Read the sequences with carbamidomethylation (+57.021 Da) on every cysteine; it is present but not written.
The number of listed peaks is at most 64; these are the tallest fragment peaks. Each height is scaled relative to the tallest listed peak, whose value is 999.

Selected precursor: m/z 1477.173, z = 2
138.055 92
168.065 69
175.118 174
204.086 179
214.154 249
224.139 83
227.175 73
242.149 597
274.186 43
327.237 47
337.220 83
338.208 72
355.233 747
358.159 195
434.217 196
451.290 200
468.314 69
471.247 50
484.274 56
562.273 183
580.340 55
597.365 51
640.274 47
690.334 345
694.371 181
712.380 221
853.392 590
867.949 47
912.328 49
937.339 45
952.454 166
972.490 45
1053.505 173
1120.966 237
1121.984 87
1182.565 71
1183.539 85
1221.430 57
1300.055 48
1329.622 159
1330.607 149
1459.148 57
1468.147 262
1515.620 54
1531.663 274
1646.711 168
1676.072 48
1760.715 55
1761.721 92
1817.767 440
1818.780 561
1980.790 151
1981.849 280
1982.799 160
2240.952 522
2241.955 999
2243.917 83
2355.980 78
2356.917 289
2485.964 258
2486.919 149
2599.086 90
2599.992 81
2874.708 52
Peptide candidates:
1. QLIIEDPYYGNDSDFETVYQQCVR picked at isotope +1 90%
Molecular formula: C130H190N32O45S | Share of listed intensity explained: 74% | Protein match: Low molecular weight phosphotyrosine protein phosphatase (ACP1, P24666) | Location: 125-148
What each peak is: 2241.96 is y_18 13C, 355.23 is b_3, 242.15 is b_2, 853.39 is y_6, 1818.78 is y_15 13C, 2240.95 is y_18, 1817.77 is y_15, 690.33 is y_5, 1531.66 is y_12, 1468.15 is precursor-NH3++, 214.15 is a_2, 1120.97 is y_18++, 712.38 is b_6, 451.29 is b_4-NH3, 434.22 is y_3, 358.16 is IED internal, 562.27 is y_4, 694.37 is b_6-H2O, 175.12 is y_1, 1053.51 is y_8, 1646.71 is y_13, 952.45 is y_7, 1329.62 is y_10, 337.22 is b_3-H2O, 224.14 is b_2-H2O, 2355.98 is y_19, 227.18 is LI internal, 338.21 is b_3-NH3, 1182.57 is y_9, 468.31 is b_4, 580.34 is b_5-NH3, 597.37 is b_5, 327.24 is a_3, 972.49 is b_8, 274.19 is y_2

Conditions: The sample originates from Homo sapiens. The sample: fraction: 03. Enzyme: trypsin. Fragment ions were generated by HCD.